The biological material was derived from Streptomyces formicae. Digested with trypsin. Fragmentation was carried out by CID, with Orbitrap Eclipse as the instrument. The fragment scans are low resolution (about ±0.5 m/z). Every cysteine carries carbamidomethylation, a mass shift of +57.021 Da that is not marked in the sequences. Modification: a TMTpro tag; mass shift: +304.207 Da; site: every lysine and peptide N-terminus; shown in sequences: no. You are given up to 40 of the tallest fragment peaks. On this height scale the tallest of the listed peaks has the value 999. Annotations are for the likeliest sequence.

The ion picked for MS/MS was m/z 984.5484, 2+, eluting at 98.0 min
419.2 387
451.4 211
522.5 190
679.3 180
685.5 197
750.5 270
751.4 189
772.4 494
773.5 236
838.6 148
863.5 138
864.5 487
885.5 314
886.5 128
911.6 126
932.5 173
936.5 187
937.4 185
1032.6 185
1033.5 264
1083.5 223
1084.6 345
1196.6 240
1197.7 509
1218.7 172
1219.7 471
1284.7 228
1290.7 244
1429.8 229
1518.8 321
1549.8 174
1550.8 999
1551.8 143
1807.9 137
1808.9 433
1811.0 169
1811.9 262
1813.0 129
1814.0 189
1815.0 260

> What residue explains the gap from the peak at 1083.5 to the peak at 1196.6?
The distance between the peaks is 113.1, which fits the residue mass of leucine or isoleucine (L/I), 113.1.

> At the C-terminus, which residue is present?
Lysine, symbol K.

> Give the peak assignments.
- y1 +K, 451.4
- y2 +A, 522.5
- y3 +Y, 685.5
- y4 +S, 772.4
- y5 +I, 885.5
- y6 +F, 1032.6
- y7 +W, 1218.7
- y10 +PYA, 1549.8
- b1 +N, 419.2
- b3 +PY, 679.3
- b4 +A, 750.5
- b5 +W, 936.5
- b6 +F, 1083.5
- b7 +I, 1196.6
- y4 isotope, 773.5
- y5 isotope, 886.5

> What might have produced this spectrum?
1) NPYAWFISYAK (high)

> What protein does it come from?
Peptidoglycan D,D-transpeptidase PbpA (KY5_4099c, A0A291QC99), residues 432 to 442.